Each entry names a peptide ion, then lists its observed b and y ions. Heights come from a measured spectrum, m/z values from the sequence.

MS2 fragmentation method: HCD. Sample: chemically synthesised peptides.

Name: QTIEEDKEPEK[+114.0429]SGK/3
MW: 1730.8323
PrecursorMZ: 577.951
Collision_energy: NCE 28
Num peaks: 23
147.113 20 y1
204.134 40 y2
230.114 120 b2
267.156 10 y4^2+
291.166 110 y3
343.198 20 b3
380.203 609 y6^2+
444.725 20 y7^2+
487.227 20 b8^2+
508.772 120 y8^2+
533.304 150 y4
566.286 669 y9^2+
630.807 440 y10^2+
662.347 80 y5
695.328 999 y11^2+
751.870 659 y12^2+
759.400 859 y6
793.371 40 b13^2+
802.394 230 y13^2+
888.442 130 y7
973.447 20 b8
1016.537 20 y8
1131.564 20 y9

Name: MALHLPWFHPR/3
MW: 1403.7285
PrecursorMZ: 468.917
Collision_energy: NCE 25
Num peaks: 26
175.119 80 y1
203.085 430 b2
205.119 170 y3^2+
272.172 509 y2
278.653 130 y4^2+
283.660 20 b5^2+
316.169 80 b3
332.186 10 b6^2+
371.693 40 y5^2+
409.231 569 y3
420.219 649 y6^2+
453.228 190 b4
476.761 430 y7^2+
498.760 40 b8^2+
545.291 559 y8^2+
556.299 509 y4
566.312 300 b5
567.289 40 b9^2+
601.833 330 y9^2+
637.351 599 y10^2+
663.365 60 b6
742.378 160 y5
839.431 999 y6
849.444 130 b7
952.515 130 y7
996.512 80 b8

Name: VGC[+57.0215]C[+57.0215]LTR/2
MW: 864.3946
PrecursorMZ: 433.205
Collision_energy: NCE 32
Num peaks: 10
157.097 120 b2
175.119 280 y1
275.144 10 y4^2+
276.167 140 y2
317.128 50 b3
355.160 100 y5^2+
389.251 160 y3
549.281 380 y4
709.312 280 y5
766.333 999 y6

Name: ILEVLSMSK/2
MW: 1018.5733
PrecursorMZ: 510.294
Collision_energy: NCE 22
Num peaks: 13
147.113 10 y1
227.175 450 b2
234.145 20 y2
356.218 110 b3
365.185 20 y3
452.217 110 y4
453.752 60 y8^2+
455.286 60 b4
565.301 130 y5
568.370 30 b5
664.370 200 y6
793.412 999 y7
906.496 200 y8

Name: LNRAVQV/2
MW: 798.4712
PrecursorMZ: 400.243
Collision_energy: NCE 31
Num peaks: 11
118.086 350 y1
228.134 460 b2
246.145 100 y2
277.674 60 b5^2+
341.703 20 b6^2+
384.235 350 b3
455.272 649 b4
554.341 999 b5
572.352 90 y5
682.399 410 b6
686.394 240 y6

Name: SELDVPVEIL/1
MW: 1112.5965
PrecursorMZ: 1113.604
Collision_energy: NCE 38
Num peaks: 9
132.102 130 y1
217.082 999 b2
245.186 80 y2
330.166 210 b3
374.229 20 y3
445.193 420 b4
544.261 40 b5
570.350 70 y5
641.314 40 b6

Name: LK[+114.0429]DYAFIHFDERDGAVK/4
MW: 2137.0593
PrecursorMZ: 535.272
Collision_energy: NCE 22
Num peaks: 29
147.113 50 y1
323.188 10 y6^2+
353.182 10 b5^2+
356.229 40 b2
374.240 20 y4
387.709 999 y7^2+
391.860 70 y10^3+
426.716 10 b6^2+
429.554 30 y11^3+
471.256 30 b3
478.577 30 y12^3+
502.256 20 y13^3+
518.757 110 y9^2+
551.788 60 b8^2+
556.611 50 y14^3+
587.286 280 y10^2+
594.953 180 y15^3+
631.636 50 b15^3+
634.320 20 b4
643.828 90 y11^2+
664.659 180 b16^3+
675.666 110 y16^3+
682.835 579 b10^2+
705.357 50 b5
717.362 60 y12^2+
752.881 30 y13^2+
852.425 80 b6
946.950 20 b15^2+
965.509 30 b7

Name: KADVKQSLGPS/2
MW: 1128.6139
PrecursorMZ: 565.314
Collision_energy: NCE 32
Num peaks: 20
106.050 20 y1
200.139 80 b2
203.103 999 y2
260.124 480 y3
315.166 110 b3
373.208 40 y4
414.235 170 b4
460.240 30 y5
464.267 20 b9^2+
512.793 80 b10^2+
542.330 90 b5
588.299 40 y6
670.388 80 b6
716.394 190 y7
757.420 90 b7
815.462 140 y8
870.504 340 b8
927.526 460 b9
930.489 250 y9
1001.526 270 y10

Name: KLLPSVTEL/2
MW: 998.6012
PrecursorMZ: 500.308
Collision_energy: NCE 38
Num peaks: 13
132.102 999 y1
242.186 122 b2
261.145 67 y2
270.181 22 b5^2+
355.270 744 b3
362.192 78 y3
370.239 22 b7^2+
452.323 55 b4
539.355 522 b5
638.424 322 b6
645.345 67 y6
739.471 133 b7
868.514 67 b8

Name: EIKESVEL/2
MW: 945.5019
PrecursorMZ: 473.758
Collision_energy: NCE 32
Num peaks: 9
132.102 999 y1
243.134 949 b2
261.145 50 y2
371.229 40 b3
500.271 100 b4
587.304 80 b5
686.372 150 b6
704.383 150 y6
815.415 90 b7

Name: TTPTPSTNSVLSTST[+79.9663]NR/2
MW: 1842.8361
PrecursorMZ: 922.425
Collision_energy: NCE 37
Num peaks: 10
175.119 480 y1
203.103 569 b2
289.162 999 y2
722.327 280 y13^2+
745.288 450 y6
858.372 689 y7
957.440 230 y8
1044.472 270 y9
1158.515 200 y10
1443.648 310 y13